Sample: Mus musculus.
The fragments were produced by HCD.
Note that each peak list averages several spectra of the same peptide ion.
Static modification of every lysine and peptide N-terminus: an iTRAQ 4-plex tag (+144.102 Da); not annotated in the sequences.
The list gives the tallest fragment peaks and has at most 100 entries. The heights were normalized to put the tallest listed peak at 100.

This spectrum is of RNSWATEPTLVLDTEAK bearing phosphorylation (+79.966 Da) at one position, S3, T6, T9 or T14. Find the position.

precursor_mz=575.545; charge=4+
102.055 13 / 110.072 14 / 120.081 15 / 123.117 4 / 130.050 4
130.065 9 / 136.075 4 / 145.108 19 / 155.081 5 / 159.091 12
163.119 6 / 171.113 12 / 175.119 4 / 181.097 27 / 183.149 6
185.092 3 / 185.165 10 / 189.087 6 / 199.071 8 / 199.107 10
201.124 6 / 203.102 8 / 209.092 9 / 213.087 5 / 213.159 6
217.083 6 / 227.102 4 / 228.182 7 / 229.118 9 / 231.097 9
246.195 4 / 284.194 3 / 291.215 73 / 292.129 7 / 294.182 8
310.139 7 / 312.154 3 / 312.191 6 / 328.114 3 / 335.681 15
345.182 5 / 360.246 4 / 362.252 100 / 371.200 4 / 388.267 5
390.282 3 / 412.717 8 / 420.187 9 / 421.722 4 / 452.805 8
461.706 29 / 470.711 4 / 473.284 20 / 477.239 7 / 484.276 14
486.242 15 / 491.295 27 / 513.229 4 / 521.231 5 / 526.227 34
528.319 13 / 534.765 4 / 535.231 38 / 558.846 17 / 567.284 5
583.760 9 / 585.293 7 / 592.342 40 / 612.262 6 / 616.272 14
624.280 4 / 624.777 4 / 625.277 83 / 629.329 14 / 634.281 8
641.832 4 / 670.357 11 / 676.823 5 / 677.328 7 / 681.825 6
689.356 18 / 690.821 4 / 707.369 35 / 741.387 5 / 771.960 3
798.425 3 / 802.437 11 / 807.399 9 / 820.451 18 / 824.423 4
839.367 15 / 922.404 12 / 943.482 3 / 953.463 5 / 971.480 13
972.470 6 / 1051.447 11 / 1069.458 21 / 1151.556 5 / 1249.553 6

Ion(s) b5^2 at 420.187 and b5 at 839.367: match for S3, no match for T6. b7^2 at 535.231, b5 at 839.367 and b7 at 1069.458 can be explained by S3 but not by T9. The site that agrees with b7^2 at 535.231, y4 at 592.342 and y5 at 707.369 is S3 and not T14. Answer: S3 (RNS[Phospho]WATEPTLVLDTEAK).

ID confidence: 99%
What each peak is: immonium E at 102.055 | cleaved tag at 145.108 | immonium W at 159.091 | internal PT-CO at 171.113 | internal PT-H2O at 181.097 | internal LV-CO at 185.165 | internal DT-CO at 189.087 | internal DT-H2O at 199.071 | internal PT at 199.107 | internal LD-CO at 201.124 | internal TE-CO at 203.102 | internal EP-H2O at 209.092 | internal TE-H2O at 213.087 | internal LV at 213.159 | internal DT at 217.083 | internal EP at 227.102 | internal LD at 229.118 | internal TE at 231.097 | y1 at 291.215 | internal PTL-H2O at 294.182 | internal PTL at 312.191 | b4-H3PO4^2 at 335.681 | y5-H2O^2 at 345.182 | y2 at 362.252 | b5-H3PO4^2 at 371.200 | b5^2 at 420.187 | b6-H3PO4^2 at 421.722 | b6-H2O^2 at 461.706 | b6^2 at 470.711 | y3-H2O at 473.284 | b3-H3PO4 at 484.276 | b7-H3PO4^2 at 486.242 | y3 at 491.295 | b7-H2O^2 at 526.227 | b8-H3PO4^2 at 534.765 | b7^2 at 535.231 | b8^2 at 583.760 | b9-H3PO4^2 at 585.293 | y4 at 592.342 | b9-H2O^2 at 625.277 | b9^2 at 634.281 | b10-H3PO4^2 at 641.832 | b4-H3PO4 at 670.357 | b10-H2O^2 at 681.825 | y5-H2O at 689.356 | b10^2 at 690.821 | y5 at 707.369 | b5-H3PO4 at 741.387 | y6-H2O at 802.437 | y6 at 820.451 | b5 at 839.367 | b6-H2O at 922.404 | b7-H3PO4 at 971.480 | b7-H3PO4 13C at 972.470 | b7-H2O at 1051.447 | b7 at 1069.458 | b9-H2O at 1249.553